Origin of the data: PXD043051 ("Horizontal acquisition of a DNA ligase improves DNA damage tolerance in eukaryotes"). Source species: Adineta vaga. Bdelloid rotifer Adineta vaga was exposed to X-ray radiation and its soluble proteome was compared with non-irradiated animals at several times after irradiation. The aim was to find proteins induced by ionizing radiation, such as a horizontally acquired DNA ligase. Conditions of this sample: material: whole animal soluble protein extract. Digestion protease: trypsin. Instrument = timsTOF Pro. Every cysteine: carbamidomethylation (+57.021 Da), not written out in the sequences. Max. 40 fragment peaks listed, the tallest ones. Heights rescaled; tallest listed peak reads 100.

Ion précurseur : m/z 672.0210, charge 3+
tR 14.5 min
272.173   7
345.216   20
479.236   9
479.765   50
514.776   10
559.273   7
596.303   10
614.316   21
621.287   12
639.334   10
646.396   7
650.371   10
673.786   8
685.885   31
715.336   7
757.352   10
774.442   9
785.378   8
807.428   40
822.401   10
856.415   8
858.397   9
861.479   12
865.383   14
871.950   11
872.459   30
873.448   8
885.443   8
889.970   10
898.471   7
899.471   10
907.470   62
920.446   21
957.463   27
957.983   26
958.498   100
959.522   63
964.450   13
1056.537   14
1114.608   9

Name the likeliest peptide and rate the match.
VTAENEAGKGVPSEATKPTK
Conf.: 0.99

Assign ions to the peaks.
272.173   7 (?)
345.216   20 (y3)
479.236   9 (b10 2+)
479.765   50 (y9 2+)
514.776   10 (?)
559.273   7 (?)
596.303   10 (?)
614.316   21 (PSEATK internal)
621.287   12 (?)
639.334   10 (?)
646.396   7 (?)
650.371   10 (y13 2+)
673.786   8 (?)
685.885   31 (y14 2+)
715.336   7 (b7)
757.352   10 (?)
774.442   9 (y7)
785.378   8 (?)
807.428   40 (y16 2+)
822.401   10 (?)
856.415   8 (?)
858.397   9 (?)
861.479   12 (y8)
865.383   14 (?)
871.950   11 (y17 2+)
872.459   30 (?)
873.448   8 (?)
885.443   8 (?)
889.970   10 (?)
898.471   7 (y18-H2O 2+)
899.471   10 (?)
907.470   62 (y18 2+)
920.446   21 (?)
957.463   27 (b10)
957.983   26 (y19 2+)
958.498   100 (?)
959.522   63 (?)
964.450   13 (?)
1056.537   14 (b11)
1114.608   9 (y11)